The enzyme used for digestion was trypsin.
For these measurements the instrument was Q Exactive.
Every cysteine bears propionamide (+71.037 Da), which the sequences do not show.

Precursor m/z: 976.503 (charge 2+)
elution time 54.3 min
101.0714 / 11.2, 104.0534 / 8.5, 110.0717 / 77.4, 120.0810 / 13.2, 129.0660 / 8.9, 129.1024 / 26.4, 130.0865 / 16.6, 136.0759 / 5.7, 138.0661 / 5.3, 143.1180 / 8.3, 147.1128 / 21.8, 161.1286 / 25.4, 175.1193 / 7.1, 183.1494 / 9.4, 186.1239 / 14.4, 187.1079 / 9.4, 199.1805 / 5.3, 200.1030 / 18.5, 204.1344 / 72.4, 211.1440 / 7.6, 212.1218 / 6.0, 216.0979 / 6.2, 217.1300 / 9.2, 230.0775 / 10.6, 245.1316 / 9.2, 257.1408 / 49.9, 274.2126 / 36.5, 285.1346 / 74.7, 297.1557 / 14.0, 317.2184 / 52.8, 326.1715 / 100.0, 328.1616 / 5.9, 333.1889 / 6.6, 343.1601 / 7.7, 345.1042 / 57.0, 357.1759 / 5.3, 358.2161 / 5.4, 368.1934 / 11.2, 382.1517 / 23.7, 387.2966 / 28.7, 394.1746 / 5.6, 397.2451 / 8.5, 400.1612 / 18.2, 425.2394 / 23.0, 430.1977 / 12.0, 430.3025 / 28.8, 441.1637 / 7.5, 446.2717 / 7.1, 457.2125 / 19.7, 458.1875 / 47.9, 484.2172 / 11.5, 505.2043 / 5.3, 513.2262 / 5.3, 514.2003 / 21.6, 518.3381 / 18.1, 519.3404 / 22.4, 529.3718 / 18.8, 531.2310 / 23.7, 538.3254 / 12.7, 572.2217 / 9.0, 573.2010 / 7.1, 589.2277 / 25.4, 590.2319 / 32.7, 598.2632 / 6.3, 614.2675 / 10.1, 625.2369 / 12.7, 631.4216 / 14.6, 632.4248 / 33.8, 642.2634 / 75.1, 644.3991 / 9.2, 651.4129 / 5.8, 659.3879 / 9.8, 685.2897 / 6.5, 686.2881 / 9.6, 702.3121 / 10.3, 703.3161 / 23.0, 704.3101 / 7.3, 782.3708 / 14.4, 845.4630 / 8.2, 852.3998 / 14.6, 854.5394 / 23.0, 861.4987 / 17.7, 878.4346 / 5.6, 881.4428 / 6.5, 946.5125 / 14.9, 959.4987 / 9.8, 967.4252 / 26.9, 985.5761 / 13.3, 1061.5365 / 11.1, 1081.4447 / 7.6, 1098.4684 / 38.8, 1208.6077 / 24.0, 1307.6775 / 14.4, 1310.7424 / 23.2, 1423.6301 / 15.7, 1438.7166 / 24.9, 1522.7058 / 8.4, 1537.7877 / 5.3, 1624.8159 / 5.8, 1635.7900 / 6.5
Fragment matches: 147.1128: y1, 204.1344: y2, 317.2184: y3, 430.3025: y4, 529.3718: y5, 644.3991: y6, 854.5394: y8, 985.5761: y9, 1310.7424: y12, 285.1346: b2, 400.1612: b3, 514.2003: b4, 642.2634: b5, 852.3998: b7, 967.4252: b8, 484.2172: b8 2+, 1098.4684: b9, 598.2632: b10 2+, 1423.6301: b12, 1522.7058: b13, 1635.7900: b14, 129.1024: y1-H2O, 130.0865: y1-NH3, 186.1239: y2-H2O, 187.1079: y2-NH3, 382.1517: b3-H2O, 625.2369: b5-NH3, 1081.4447: b9-NH3, 703.3161: b12-H2O 2+, 257.1408: a2, 614.2675: a5, 183.1494: int. PI-CO, 211.1440: int. PI, 230.0775: int. DN, 326.1715: int. PID, 425.2394: int. PLDV, 457.2125: int. PIDM, 505.2043: int. FDNQ, 538.3254: int. PLDVL, 101.0714: Q immonium, 104.0534: M immonium, 110.0717: H immonium, 120.0810: F immonium
Assignment: HFDNQPIDMPLDVLLGK
How sure: firm
Calculated monoisotopic mass: 1950.9873 Da; Share of listed intensity explained: 58%; Bond coverage: 14 of 16; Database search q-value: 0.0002; Measured neutral mass: 1950.991 Da